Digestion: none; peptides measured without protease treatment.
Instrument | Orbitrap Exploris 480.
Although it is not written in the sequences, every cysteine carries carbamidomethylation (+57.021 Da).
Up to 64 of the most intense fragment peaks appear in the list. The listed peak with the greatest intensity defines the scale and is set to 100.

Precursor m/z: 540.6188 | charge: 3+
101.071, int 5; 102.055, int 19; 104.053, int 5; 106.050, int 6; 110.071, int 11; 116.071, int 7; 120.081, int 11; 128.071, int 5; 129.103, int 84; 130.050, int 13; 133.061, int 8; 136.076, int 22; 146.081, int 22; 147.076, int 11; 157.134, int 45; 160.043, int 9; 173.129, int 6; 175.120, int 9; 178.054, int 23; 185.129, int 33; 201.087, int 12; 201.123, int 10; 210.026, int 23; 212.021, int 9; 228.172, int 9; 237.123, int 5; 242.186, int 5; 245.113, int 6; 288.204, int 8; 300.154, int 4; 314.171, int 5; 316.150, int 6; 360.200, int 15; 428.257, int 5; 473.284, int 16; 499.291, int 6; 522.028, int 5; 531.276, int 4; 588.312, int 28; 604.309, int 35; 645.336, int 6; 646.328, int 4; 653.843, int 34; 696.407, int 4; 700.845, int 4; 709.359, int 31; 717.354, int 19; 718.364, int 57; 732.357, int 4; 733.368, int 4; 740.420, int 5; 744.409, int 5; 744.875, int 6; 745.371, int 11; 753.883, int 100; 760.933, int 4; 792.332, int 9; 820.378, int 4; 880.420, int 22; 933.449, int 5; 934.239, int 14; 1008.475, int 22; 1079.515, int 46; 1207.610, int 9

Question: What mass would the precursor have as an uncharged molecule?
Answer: 1618.835 Da, obtained as 3 × (m/z − 1.00728).

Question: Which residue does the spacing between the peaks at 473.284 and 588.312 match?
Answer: A residue mass of 115.027, that of aspartate (D), matches the observed gap of 115.028.

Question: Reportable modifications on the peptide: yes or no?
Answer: None to report.

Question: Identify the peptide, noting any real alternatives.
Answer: IAEVKAQYEDIANR
P(correct): 0.99

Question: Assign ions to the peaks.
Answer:
mz,ion
101.071,imm. Q
102.055,imm. E
136.076,imm. Y
157.134,a2
175.120,y1
185.129,b2
201.087,internal AE
228.172,internal VK
300.154,internal AEV
314.171,b3
360.200,y3
473.284,y4
588.312,y5
604.309,y10^2
645.336,y11-17^2
653.843,y11^2
709.359,y12-18^2
717.354,y6
718.364,y12^2
744.875,y13-18^2
745.371,y13-17^2
753.883,y13^2
880.420,y7
1008.475,y8
1079.515,y9
1207.610,y10

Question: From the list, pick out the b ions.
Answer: b2 and b3.

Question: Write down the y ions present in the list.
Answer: y1, y3, y4, y5, y6, y7, y8, y9, y10, y11, y12 and y13.

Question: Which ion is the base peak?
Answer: The identity of the m/z 753.883 peak is y13^2: the last 13 residues (AEVKAQYEDIANR), charge 2+.